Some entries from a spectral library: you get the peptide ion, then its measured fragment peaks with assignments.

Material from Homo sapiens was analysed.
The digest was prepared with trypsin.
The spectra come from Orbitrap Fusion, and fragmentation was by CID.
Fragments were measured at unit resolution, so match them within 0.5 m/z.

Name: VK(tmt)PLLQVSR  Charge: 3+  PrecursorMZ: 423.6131
175.03 : 2 = y1
211.17 : 2
215.09 : 2
229.20 : 4 = b2 2+
230.14 : 7
257.37 : 2
262.14 : 10 = y2
263.06 : 2
277.47 : 2
301.63 : 3 = y5 2+
320.38 : 14
334.27 : 12 = b4 2+
361.15 : 4 = y3
362.31 : 2
376.27 : 6
377.12 : 4
386.29 : 7
387.44 : 2
390.16 : 3
390.93 : 32 = b5 2+
391.95 : 3
393.12 : 2
396.67 : 2
398.47 : 2
402.70 : 5
405.28 : 4
406.06 : 2
406.76 : 100 = y7 2+
407.41 : 47
408.68 : 3
409.46 : 2
411.68 : 3
412.49 : 3
414.18 : 4
414.91 : 6
416.23 : 2
417.44 : 4
418.27 : 12
447.33 : 2
454.74 : 6
455.45 : 3
456.43 : 5
457.32 : 59 = b2
458.36 : 11 = b2 M+1
459.27 : 2
489.29 : 16 = y4
490.21 : 5 = y4 M+1
497.25 : 2
499.34 : 2
504.34 : 6 = b7 2+
505.13 : 2
506.55 : 2
525.42 : 2
529.52 : 2
547.75 : 3
570.50 : 2
585.44 : 5
586.35 : 2
602.36 : 13 = y5
603.36 : 4 = y5 M+1
659.27 : 2
688.55 : 2
689.43 : 2
812.50 : 3 = y7
Match probability: 99%

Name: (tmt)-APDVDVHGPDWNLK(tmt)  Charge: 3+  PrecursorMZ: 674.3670
230.15 : 6
237.05 : 7
301.14 : 5 = b1
376.28 : 17 = y1
377.24 : 6 = y1 M+1
468.35 : 5
473.31 : 13 = b7-H2O 2+
474.29 : 7
482.36 : 17 = b7 2+
483.10 : 5
489.32 : 12 = y2
490.31 : 6
497.37 : 7
501.42 : 5 = y6 2+
510.90 : 29 = b8 2+
513.27 : 21 = b3
529.85 : 21 = y7 2+
576.53 : 6
586.39 : 6 = y3-NH3
587.51 : 5
598.42 : 19 = y8 2+
599.25 : 7
603.42 : 14 = y3
616.91 : 23 = b10 2+
617.58 : 7
639.60 : 6
648.04 : 100 = y9 2+
648.95 : 10
653.00 : 5
661.68 : 6
662.51 : 8
665.50 : 10
668.61 : 12 = p-H2O 3+
700.53 : 6
709.93 : 6 = b11 2+
727.42 : 73 = b5
728.37 : 20 = b5 M+1
729.38 : 4
754.72 : 7
755.33 : 10 = y11 2+
761.35 : 5
762.34 : 5
767.15 : 10 = b12 2+
771.54 : 5 = y4-H2O
789.48 : 23 = y4
790.51 : 8 = y4 M+1
823.48 : 6 = b13 2+
826.49 : 23 = b6
827.44 : 11 = b6 M+1
861.10 : 7 = y13 2+
874.46 : 6
875.50 : 7
902.55 : 5
932.94 : 4
933.64 : 6
963.55 : 14 = b7
964.55 : 5 = b7 M+1
1001.57 : 19 = y6
1002.56 : 6
1058.54 : 27 = y7
1059.58 : 16 = y7 M+1
1189.65 : 5
1190.73 : 5
1192.71 : 5
Match probability: 99%